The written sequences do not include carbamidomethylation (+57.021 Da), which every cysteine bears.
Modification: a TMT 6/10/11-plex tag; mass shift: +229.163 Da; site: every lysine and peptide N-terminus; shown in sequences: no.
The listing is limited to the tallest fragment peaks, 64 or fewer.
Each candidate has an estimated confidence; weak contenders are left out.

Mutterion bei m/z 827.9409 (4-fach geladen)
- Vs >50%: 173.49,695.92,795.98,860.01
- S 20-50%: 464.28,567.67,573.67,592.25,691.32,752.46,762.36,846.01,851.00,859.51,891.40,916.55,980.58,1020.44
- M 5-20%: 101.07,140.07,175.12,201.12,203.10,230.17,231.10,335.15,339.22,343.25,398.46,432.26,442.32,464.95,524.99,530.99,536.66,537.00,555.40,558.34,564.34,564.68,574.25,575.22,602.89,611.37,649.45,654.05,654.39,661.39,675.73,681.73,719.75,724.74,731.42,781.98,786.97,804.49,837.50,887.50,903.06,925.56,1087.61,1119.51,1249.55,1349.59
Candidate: KKMEADLSQLQTEVEEAVQECR (99%)
Modifications: only the fixed ones
Molecular formula: C131[13C]12H241N34[15N]3O47S2
Theoretical neutral mass: 3307.7361 Da
Precursor error: -0.5 ppm
Matched intensity: 61%
Backbone bonds with an ion: 15 of 21
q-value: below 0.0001
Measured neutral mass: 3307.734 Da
Stretches of unproven order: K1-E4, A5-D6, T12-E13, Q19-E20
Explained peaks:
175.12  y1
335.15  y2
592.25  y4
691.32  y5
762.36  y6
891.40  y7
1020.44  y8
1119.51  y9
1349.59  y11
602.89  b4(2+)
695.92  b6(2+)
464.28  b6(3+)
752.46  b7(2+)
795.98  b8(2+)
530.99  b8(3+)
860.01  b9(2+)
573.67  b9(3+)
916.55  b10(2+)
611.37  b10(3+)
980.58  b11(2+)
654.05  b11(3+)
575.22  y4-17
786.97  b8-18(2+)
851.00  b9-18(2+)
201.12  int. LS
203.10  int. TE-28
231.10  int. TE
101.07  Q immonium
230.17  tag ion
654.39  b11(3+) M+1

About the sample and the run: Sample species: Sus scrofa domesticus. The study asks how low cumulative doses of doxorubicin affect the myocardium of pigs with pre-existing left ventricular pressure overload from aortic banding. Sixteen pigs were split into control, doxorubicin, banding and banding plus doxorubicin groups, and the heart tissue was analysed by TMT10plex quantitative proteomics, with groups mixed within each multiplex run. Conditions of this sample: strain: Large White; material: myocardial tissue. Protein digestion was performed with trypsin. Acquisition details: instrument Orbitrap Fusion, fragmentation HCD.